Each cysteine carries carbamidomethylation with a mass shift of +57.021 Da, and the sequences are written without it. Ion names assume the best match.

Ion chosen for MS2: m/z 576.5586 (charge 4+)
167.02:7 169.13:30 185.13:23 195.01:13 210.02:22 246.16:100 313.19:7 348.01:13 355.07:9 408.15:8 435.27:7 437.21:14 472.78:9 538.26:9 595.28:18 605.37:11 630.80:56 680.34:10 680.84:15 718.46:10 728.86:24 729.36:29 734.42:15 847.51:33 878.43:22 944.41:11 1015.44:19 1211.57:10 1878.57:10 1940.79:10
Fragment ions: 185.13 b2, 246.16 y2, 435.27 internal-ALLH, 437.21 internal-HGLE, 472.78 b9++, 538.26 y9++, 595.28 y10++, 605.37 b6, 630.80 y11++, 680.34 y12++, 680.84 y12++ iso1, 718.46 b7, 728.86 y13++, 729.36 y13++ iso1, 847.51 b8, 878.43 y16++
ID: IALLHGLEPVANETAQERDAR (near certain)
Modifications: none
Calculated monoisotopic mass: 2302.2030 Da
Precursor mass error: +1.0 ppm
Intensity explained: 68%
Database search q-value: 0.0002
Observed mass: 2302.205 Da
Stretches of unproven order: I1-A2, L3-H5, E13-D19, A20-R21

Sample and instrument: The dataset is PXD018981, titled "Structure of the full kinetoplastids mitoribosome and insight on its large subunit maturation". Species listed for the study: Leishmania tarentolae and Trypanosoma cruzi cruzi. Digestion enzyme: trypsin. Which instrument? Q Exactive.